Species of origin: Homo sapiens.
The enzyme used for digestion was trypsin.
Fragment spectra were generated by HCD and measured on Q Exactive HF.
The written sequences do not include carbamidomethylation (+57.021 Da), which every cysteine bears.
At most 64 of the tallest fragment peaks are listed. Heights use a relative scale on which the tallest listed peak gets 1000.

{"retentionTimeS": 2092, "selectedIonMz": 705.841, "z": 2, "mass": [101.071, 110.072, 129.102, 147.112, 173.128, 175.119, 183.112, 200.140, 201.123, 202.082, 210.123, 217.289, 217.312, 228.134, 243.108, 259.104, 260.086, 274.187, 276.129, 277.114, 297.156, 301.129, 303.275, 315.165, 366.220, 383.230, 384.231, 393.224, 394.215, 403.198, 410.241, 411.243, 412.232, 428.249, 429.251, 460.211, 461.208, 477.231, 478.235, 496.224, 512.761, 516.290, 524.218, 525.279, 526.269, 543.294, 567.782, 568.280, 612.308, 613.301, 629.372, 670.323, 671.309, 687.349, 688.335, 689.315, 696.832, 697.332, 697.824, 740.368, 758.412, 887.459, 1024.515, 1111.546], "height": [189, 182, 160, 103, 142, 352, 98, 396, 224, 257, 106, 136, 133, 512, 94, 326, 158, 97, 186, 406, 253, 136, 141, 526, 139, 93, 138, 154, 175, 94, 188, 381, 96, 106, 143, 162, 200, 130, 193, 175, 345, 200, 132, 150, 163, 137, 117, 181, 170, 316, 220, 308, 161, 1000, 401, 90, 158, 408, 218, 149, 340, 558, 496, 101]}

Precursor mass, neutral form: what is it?
A neutral mass of 1409.667 Da follows from (m/z − 1.00728) × 2.

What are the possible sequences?
SGNQHEELQNVR
Confidence in the match: secure, 99%

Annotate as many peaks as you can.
{"y7": 887.459, "y8": 1024.515, "parent-NH3++": 697.332, "y1": 175.119, "y8++": 512.761, "y6": 758.412, "b3": 259.104, "y5": 629.372, "y4": 516.290, "immonium Q": 101.071, "immonium H": 110.072, "y9-NH3++": 568.280, "a5": 496.224, "parent-H2O++": 696.832, "b5": 524.218, "y9-H2O++": 567.782, "y2": 274.187}

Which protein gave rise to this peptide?
Atlastin-1 (ATL1, Q8WXF7), residues 243 to 254.